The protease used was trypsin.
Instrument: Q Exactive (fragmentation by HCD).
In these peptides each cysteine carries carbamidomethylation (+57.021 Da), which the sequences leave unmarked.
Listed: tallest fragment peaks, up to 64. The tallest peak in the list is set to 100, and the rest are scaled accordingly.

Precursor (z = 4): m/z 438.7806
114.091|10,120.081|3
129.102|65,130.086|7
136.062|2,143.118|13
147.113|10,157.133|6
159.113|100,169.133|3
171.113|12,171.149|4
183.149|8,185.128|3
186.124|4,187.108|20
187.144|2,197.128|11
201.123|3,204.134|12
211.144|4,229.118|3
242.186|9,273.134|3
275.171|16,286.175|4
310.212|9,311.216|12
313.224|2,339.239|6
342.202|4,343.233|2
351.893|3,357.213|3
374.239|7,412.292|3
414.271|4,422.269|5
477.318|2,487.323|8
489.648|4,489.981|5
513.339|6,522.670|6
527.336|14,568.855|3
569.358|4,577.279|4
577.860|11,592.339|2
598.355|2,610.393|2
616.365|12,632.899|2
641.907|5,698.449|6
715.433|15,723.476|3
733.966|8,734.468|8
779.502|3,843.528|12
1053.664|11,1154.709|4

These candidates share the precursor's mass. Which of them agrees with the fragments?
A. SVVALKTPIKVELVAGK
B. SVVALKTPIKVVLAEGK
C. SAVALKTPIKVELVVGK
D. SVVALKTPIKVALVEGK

A fits best. In terms of matched b and y ions, the counts are 22 for A, 19 for B, 2 for C and 19 for D.

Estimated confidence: 99%
Matched peaks:
y1-H2O	129.10
y1-NH3	130.09
int. VA-CO	143.12
y1	147.11
int. AL-CO	157.13
a2	159.11
int. VA	171.11
int. PI-CO	183.15
int. AL	185.13
y2-H2O	186.12
b2	187.11
int. VE-CO	201.12
y2	204.13
int. PI	211.14
int. VE	229.12
int. LK	242.19
y3	275.17
b3	286.18
int. ALK	313.22
int. PIK	339.24
int. VEL	342.20
int. LKT	343.23
y10+++	351.89
b4	357.21
y4	374.24
int. VALK	412.29
int. ALKT	414.27
y8++	422.27
y5	487.32
y14+++	489.65
y14+++ M+1	489.98
y15+++	522.67
y10++	527.34
y11-H2O++	568.86
y11-H2O++ M+1	569.36
y11++	577.86
y6-H2O	598.36
y6	616.37
y12-H2O++	632.90
y12++	641.91
y13++	698.45
y7	715.43
y14++	733.97
y14++ M+1	734.47
y8	843.53
y10	1053.66
y11	1154.71